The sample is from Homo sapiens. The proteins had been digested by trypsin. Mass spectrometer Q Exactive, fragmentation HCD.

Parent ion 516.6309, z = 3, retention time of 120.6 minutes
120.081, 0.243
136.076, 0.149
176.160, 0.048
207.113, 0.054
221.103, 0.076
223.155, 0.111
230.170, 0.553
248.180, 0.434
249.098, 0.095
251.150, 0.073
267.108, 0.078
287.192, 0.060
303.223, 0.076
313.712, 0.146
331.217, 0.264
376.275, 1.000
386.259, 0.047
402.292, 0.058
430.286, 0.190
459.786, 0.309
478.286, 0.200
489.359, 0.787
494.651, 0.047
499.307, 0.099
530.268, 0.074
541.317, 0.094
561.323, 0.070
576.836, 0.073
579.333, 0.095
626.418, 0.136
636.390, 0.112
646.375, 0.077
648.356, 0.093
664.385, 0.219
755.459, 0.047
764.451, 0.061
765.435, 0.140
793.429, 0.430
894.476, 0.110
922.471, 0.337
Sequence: (tmt)-TVSFEEHIK(tmt) - high
Elemental formula: C65[13C]8H116N14[15N]2O20
Error: -3.4 ppm
Intensity explained: 74%
Bond coverage: 7 of 8
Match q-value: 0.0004
Order taken from the database: S3-F4
Peak identities: 120.081 -> immonium F | 223.155 -> internal-HI-CO | 230.170 -> cleaved tag | 249.098 -> internal-EH-H2O | 251.150 -> internal-HI | 267.108 -> internal-EH | 303.223 -> a1 | 313.712 -> y3 2+ | 331.217 -> b1 | 376.275 -> y1 | 402.292 -> a2 | 430.286 -> b2 | 489.359 -> y2 | 499.307 -> b3-H2O | 530.268 -> b7 2+ | 626.418 -> y3 | 636.390 -> a4 | 646.375 -> b4-H2O | 664.385 -> b4 | 755.459 -> y4 | 765.435 -> a5 | 793.429 -> b5 | 894.476 -> a6 | 922.471 -> b6